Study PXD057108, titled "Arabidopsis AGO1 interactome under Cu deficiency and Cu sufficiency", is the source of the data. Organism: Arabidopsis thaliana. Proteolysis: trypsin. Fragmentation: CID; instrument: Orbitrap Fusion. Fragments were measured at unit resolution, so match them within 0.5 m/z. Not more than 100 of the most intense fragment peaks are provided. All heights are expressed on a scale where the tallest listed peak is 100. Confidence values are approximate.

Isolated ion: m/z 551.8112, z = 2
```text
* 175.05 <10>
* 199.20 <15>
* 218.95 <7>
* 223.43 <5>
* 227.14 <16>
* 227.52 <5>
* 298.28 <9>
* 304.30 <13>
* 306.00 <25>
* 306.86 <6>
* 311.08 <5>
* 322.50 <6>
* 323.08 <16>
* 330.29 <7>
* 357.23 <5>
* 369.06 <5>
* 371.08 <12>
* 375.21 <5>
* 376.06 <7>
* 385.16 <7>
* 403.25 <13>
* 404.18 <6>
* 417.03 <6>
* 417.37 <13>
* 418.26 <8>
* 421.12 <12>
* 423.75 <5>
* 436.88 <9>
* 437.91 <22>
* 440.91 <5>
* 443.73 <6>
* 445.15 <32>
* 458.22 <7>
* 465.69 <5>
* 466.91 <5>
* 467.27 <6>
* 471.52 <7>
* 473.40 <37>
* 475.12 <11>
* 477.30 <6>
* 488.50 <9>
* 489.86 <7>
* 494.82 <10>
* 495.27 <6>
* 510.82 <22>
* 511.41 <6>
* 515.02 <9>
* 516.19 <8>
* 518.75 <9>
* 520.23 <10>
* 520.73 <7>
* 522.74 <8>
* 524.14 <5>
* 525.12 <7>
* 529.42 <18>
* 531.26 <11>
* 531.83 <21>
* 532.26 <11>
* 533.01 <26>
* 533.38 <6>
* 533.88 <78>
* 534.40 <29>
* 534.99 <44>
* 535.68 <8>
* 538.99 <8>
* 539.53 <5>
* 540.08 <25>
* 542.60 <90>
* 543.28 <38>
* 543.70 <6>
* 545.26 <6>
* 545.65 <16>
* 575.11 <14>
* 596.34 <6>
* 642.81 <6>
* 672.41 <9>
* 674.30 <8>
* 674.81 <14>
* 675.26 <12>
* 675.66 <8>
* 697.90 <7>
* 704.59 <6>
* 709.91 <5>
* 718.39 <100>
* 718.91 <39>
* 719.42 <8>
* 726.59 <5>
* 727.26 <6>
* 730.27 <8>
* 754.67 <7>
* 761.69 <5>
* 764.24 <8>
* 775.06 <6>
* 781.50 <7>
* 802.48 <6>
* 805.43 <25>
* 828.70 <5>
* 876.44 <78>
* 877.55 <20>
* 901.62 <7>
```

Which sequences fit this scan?
LLASSDLQGAK
Probability correct: 0.99

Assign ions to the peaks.
718.39: y7+; 542.60: prec-H2O++; 876.44: y9+; 805.43: y8+; 877.55: y9+ isotope; 227.14: b2+; 199.20: a2+; 403.25: y4+; 298.28: b3+; 357.23: a4+

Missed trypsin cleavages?
Zero missed sites.

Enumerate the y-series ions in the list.
y4, y7, y8 and y9.